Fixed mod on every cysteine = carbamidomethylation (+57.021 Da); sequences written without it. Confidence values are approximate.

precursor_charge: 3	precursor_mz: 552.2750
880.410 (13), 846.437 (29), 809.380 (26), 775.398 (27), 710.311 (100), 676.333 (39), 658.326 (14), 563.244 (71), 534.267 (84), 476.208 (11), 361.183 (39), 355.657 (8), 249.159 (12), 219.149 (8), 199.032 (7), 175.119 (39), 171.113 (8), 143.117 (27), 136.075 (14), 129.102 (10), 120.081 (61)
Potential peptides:
1. KM[Oxidation]GIETVAVFSDADR (0.99)
Monoisotopic mass: 1653.8032 Da
Error: -0.0 ppm
Protein: Methylcrotonoyl-CoA carboxylase subunit alpha, mitochondrial (mccc-1, O45430)
Precursor neutral mass: 1653.803 Da
Interpreted peaks: {"imm(F)": 120.081, "internal GI-CO": 143.117, "internal GI": 171.113, "y1": 175.119, "y6^2": 355.657, "y3": 361.183, "y4": 476.208, "y5": 563.244, "b6-H2O": 658.326, "b6": 676.333, "y6": 710.311, "b7": 775.398, "y7": 809.380, "b8": 846.437, "y8": 880.410}

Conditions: Derived from Caenorhabditis elegans. The study asks how C. elegans encodes a learned salt concentration, and seeks neuronal targets of the kinase PKC-1. Neuron-specific proteins were biotinylated by pan-neuronal TurboID and enriched with streptavidin. Total and phosphopeptide profiles were then compared between pkc-1 loss-of-function mutants and worms expressing gain-of-function pkc-1 pan-neuronally, in triplicate. Protein cleavage by trypsin. How were the spectra acquired? On Q Exactive HF, using HCD.